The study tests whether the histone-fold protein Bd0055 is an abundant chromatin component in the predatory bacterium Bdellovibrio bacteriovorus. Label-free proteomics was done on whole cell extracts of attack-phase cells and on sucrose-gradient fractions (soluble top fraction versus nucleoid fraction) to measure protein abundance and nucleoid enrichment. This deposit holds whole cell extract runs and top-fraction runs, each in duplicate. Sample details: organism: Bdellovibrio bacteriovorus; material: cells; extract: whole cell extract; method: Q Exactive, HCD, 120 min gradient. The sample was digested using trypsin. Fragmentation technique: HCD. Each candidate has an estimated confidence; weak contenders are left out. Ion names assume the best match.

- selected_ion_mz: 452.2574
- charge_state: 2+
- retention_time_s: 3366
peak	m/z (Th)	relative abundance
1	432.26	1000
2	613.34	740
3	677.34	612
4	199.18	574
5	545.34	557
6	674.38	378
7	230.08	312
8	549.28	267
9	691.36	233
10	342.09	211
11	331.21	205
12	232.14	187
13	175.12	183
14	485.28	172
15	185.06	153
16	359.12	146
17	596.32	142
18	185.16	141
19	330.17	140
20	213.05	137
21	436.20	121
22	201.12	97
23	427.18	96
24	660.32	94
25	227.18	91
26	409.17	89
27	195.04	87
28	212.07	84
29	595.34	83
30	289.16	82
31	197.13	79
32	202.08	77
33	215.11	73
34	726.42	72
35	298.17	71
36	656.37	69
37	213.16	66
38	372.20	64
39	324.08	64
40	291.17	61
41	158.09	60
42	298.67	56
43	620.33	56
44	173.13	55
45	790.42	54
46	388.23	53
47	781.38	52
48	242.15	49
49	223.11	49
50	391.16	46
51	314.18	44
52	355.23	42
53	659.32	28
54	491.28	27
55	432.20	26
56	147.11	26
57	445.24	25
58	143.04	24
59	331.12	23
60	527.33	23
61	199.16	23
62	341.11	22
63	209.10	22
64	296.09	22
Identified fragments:
158.09 → y1-NH3
175.12 → y1
199.18 → a2
227.18 → b2
289.16 → y2
355.23 → b3
372.20 → y3-CH4SO
436.20 → y3
485.28 → y4-CH4SO
549.28 → y4
613.34 → y5-CH4SO
660.32 → y5-NH3
677.34 → y5
726.42 → y6-CH4SO
790.42 → y6
Candidates, best first:
  LIQIM[Oxidation]NR: 0.99
Molecular formula: C38H70N12O11S; Theoretical neutral mass: 902.5008 Da; Precursor mass error: -0.6 ppm; Backbone bonds with an ion: 6 of 6; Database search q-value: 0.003; Measured neutral mass: 902.500 Da; Order not shown by the fragments: none
Further peaks fit a co-eluting peptide: DNELTVGR/2 at m/z 452.23, with b2 230.08, y2 232.14, y3 331.21, b3 359.12, y4 432.26, y5 545.34, y6 674.38